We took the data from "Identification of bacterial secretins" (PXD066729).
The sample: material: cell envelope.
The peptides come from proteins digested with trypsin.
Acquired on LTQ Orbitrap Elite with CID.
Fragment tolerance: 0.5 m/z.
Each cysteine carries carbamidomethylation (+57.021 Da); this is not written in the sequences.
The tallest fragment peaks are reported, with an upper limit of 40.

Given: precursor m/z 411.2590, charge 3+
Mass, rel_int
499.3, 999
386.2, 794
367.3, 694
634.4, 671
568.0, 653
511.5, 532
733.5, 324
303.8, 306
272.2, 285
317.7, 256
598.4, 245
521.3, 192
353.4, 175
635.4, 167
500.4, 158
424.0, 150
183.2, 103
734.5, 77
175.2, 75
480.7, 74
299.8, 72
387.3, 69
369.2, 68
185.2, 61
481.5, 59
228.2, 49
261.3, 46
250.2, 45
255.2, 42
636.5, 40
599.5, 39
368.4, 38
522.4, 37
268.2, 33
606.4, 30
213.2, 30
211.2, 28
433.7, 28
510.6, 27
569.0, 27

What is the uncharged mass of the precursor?
It comes to 1230.755 Da, via (m/z − 1.00728) × 3.

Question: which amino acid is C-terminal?
R, that is, arginine.

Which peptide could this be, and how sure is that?
PIRPGIVLNPR 99%

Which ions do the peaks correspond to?
175.2 -> y1, 183.2 -> a2, 211.2 -> b2, 250.2 -> y4(2+), 255.2 -> y2-NH3, 261.3 -> b5(2+), 272.2 -> y2, 299.8 -> y5(2+), 317.7 -> b6(2+), 367.3 -> b7(2+) or b3, 369.2 -> y3-NH3, 386.2 -> y3, 387.3 -> y3 isotope, 424.0 -> b8(2+), 499.3 -> y4, 500.4 -> y4 isotope, 511.5 -> y9(2+), 521.3 -> b5, 522.4 -> b5 isotope, 568.0 -> y10(2+), 598.4 -> y5, 599.5 -> y5 isotope, 634.4 -> b6, 635.4 -> b6 isotope, 733.5 -> b7, 734.5 -> b7 isotope